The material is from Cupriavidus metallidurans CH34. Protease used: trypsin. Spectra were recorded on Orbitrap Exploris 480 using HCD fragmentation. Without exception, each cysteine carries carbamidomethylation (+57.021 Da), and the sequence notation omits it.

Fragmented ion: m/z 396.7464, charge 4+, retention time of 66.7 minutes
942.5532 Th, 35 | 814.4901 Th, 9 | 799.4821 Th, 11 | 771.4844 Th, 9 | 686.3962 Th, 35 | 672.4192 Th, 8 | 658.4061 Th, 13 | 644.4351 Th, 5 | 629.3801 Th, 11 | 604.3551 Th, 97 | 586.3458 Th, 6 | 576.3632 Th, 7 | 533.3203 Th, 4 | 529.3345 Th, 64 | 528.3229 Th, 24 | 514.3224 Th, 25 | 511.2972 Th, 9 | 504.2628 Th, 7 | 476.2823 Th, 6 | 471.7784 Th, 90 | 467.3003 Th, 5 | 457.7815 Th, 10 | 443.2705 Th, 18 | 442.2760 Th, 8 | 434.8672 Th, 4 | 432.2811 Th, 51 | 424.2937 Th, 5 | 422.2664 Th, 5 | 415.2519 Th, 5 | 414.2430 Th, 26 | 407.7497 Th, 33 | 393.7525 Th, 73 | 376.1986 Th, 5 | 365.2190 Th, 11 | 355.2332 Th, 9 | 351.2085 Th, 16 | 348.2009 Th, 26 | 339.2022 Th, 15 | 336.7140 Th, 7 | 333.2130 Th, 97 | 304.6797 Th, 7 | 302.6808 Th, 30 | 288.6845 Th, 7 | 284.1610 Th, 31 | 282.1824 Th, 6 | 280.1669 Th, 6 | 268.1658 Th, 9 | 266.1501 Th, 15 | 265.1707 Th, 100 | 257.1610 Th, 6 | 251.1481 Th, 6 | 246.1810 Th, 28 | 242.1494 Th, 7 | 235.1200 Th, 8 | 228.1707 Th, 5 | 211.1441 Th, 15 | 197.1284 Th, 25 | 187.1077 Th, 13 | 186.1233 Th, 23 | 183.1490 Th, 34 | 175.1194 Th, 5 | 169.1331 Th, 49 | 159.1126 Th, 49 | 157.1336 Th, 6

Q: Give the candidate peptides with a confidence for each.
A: AGKPLHPLAGLPVSVK
Est. probability: 0.99

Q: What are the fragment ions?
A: 265.1707 = y5^2 | 333.2130 = y3 | 604.3551 = b6 | 471.7784 = b10^2 | 529.3345 = y5 | 432.2811 = y4 | 169.1331 = int PV-CO | 159.1126 = int VS-CO | 942.5532 = b10 | 183.1490 = int PL-CO | 407.7497 = b8^2 | 284.1610 = int PVS | 302.6808 = b6^2 | 246.1810 = y2 | 348.2009 = int PLH | 197.1284 = int PV | 528.3229 = b11^2 | 186.1233 = int GK | 443.2705 = b9^2 | 351.2085 = b7^2 | 266.1501 = int PVS-H2O | 339.2022 = int PLAG | 211.1441 = int PL | 187.1077 = int VS | 629.3801 = int PLHPLA | 355.2332 = int LAGL | 268.1658 = int GLP | 814.4901 = b8 | 235.1200 = int HP | 576.3632 = a6 | 242.1494 = int LAG | 586.3458 = b6-H2O | 282.1824 = int PLA | 257.1610 = b3 | 251.1481 = int LH | 467.3003 = b5 | 228.1707 = y2-H2O | 415.2519 = y4-NH3